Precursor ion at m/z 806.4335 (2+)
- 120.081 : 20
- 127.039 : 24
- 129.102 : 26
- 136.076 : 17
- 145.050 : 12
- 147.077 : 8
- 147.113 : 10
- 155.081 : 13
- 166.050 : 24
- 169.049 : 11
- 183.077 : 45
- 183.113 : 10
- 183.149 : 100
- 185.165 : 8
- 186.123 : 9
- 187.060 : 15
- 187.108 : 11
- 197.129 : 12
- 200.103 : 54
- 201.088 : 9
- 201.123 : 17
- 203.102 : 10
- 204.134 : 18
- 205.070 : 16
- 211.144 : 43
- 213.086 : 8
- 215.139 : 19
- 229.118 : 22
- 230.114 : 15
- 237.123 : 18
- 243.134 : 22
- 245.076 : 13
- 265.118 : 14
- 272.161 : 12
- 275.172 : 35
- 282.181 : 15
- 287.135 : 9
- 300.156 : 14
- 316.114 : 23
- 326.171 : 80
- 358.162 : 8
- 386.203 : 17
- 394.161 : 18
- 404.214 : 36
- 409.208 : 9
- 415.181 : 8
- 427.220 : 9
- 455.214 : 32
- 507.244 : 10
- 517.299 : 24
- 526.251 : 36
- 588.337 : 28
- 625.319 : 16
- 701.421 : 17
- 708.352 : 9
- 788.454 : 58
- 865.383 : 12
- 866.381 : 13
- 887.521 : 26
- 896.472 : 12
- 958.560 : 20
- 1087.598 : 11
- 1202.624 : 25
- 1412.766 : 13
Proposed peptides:
- AQPLDEAVSLAIEAGK (0.99)
PTMs: none
Elemental formula: C70H118N18O25
Mass error: +0.6 ppm
Cleavages seen: 13 of 15
Residues the ladder does not order: A1-Q2, P3-L4
Fragment ions: {"147.113": "y1", "204.134": "y2", "275.172": "y3", "404.214": "y4", "517.299": "y5", "588.337": "y6", "701.421": "y7", "788.454": "y8", "887.521": "y9", "958.560": "y10", "1087.598": "y11", "1202.624": "y12", "1412.766": "y14", "200.103": "b2", "129.102": "y1-18", "186.123": "y2-18", "187.108": "y2-17", "386.203": "y4-18", "183.077": "b2-17", "272.161": "internal SLA", "300.156": "internal EAV", "316.114": "internal DEA", "326.171": "internal PLD", "358.162": "internal LDE", "415.181": "internal DEAV", "455.214": "internal PLDE", "526.251": "internal PLDEA", "625.319": "internal PLDEAV"}

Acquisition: The study profiles surface-exposed and secreted proteins of allergenic fungal conidia by trypsin shaving, comparing the Aspergillus fumigatus surface proteome across growth temperatures and germination stages, and extends the comparison to Alternaria alternata, Penicillium rubens and Cladosporium herbarum. Experimental condition: organism: Alternaria alternata; material: resting conidia. Proteins were digested with trypsin. What were the spectra measured on? Q Exactive.